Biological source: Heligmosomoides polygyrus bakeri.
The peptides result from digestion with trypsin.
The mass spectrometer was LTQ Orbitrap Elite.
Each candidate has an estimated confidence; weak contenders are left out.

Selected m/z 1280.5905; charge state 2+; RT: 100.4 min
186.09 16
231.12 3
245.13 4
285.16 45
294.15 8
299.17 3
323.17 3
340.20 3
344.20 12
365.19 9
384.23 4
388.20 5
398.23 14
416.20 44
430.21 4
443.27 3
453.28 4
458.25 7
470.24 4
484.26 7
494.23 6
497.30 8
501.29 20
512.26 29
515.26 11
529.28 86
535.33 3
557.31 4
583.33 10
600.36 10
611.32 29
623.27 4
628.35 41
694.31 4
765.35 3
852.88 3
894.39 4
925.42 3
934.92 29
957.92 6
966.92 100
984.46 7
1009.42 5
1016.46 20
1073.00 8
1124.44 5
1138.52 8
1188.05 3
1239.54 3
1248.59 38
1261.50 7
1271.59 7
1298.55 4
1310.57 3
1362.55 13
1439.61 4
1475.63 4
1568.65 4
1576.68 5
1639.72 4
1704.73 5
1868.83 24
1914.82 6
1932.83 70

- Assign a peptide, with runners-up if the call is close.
  ANVMLVPMGATITHDDEAAEEAM[Oxidation]K
Confidence: almost certain

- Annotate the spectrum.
  m/z 186.09: b2+
m/z 231.12: int(VM)
m/z 245.13: int(ML)
m/z 285.16: b3+
m/z 294.15: y2+
m/z 365.19: y3+
m/z 388.20: a4+
m/z 416.20: b4+
m/z 443.27: int(VMLV)
m/z 494.23: y4+
m/z 501.29: a5+
m/z 512.26: b5-NH3+
m/z 529.28: b5+
m/z 600.36: a6+
m/z 611.32: b6-NH3+
m/z 623.27: y5+
m/z 628.35: b6+
m/z 694.31: y6+
m/z 765.35: y7+
m/z 852.88: y16++
m/z 894.39: y8+
m/z 934.92: y18-CH4SO++
m/z 957.92: y18-H2O++
m/z 966.92: y18++
m/z 984.46: y19-CH4SO++
m/z 1009.42: y9+
m/z 1016.46: y19++
m/z 1073.00: y20++
m/z 1124.44: y10+
m/z 1138.52: y21++
m/z 1188.05: y22++
m/z 1248.59: prec-CH4SO++
m/z 1261.50: y11+
m/z 1271.59: prec-H2O++
m/z 1298.55: y12-CH4SO+
m/z 1362.55: y12+
m/z 1475.63: y13+
m/z 1576.68: y14+
m/z 1704.73: y16+
m/z 1868.83: y18-CH4SO+
m/z 1914.82: y18-H2O+
m/z 1932.83: y18+

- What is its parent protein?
  Venom allergen/ancylostoma secreted protein-like 7 isoform 1 (G4XWX4), residues 107 to 130.

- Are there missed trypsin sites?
  Missed sites: 0.

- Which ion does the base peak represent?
  m/z 966.92 is assigned as y18++, that is, the last 18 residues (PMGATITHDDEAAEEAMK), charge 2+.